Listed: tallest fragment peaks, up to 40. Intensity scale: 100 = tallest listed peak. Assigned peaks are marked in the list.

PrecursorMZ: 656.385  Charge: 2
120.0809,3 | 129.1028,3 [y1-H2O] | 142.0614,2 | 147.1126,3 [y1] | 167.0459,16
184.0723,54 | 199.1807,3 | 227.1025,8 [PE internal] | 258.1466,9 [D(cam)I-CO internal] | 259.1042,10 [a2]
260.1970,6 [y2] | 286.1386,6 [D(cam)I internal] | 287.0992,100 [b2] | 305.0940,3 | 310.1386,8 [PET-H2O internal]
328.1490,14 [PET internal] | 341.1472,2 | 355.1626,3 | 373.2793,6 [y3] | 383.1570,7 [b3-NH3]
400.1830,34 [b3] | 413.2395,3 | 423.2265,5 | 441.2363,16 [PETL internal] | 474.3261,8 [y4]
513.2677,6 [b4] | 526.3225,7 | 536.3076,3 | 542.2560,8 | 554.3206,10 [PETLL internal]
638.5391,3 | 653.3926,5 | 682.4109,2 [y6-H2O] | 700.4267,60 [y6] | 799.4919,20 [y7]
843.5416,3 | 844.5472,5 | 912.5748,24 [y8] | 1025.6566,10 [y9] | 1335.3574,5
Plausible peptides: {"ND(cam)ILVPETLLK": 0.40, "(cam)-NDILVPETLLK": 0.35}
Localization is not certain.

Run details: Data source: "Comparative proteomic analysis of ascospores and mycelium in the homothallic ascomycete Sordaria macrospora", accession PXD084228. Sample source (organism): Sordaria macrospora. The protein sample was treated with trypsin for digestion. The measurements used Q Exactive HF as the mass spectrometer and HCD for fragmentation.